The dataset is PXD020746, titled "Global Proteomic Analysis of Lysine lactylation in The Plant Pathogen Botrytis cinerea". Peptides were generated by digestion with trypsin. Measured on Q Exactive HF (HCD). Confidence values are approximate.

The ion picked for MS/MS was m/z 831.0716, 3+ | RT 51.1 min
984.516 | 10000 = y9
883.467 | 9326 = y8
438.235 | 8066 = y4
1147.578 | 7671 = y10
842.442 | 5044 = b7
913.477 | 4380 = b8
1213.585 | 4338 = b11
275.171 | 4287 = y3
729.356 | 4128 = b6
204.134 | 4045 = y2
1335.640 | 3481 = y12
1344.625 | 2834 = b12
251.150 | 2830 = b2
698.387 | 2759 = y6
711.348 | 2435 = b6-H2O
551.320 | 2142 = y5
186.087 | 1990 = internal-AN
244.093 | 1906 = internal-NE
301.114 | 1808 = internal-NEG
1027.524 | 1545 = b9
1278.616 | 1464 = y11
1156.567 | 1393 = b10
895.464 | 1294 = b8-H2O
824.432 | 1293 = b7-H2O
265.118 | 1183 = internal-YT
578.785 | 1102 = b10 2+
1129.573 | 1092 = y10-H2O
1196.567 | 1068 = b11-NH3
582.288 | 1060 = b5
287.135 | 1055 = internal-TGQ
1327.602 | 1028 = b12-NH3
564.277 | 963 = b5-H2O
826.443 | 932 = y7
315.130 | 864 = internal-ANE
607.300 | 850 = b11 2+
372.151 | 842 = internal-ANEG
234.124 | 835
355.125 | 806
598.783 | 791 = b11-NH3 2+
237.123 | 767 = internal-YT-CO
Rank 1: LHTETFIANEGMYTGQFIYAGK (99%)
Formula: C114H167N27O34S; Monoisotopic mass: 2490.1889 Da; Mass error: +1.6 ppm; Matched intensity: 98%; Bonds covered: 17 of 21; Precursor neutral mass: 2490.193 Da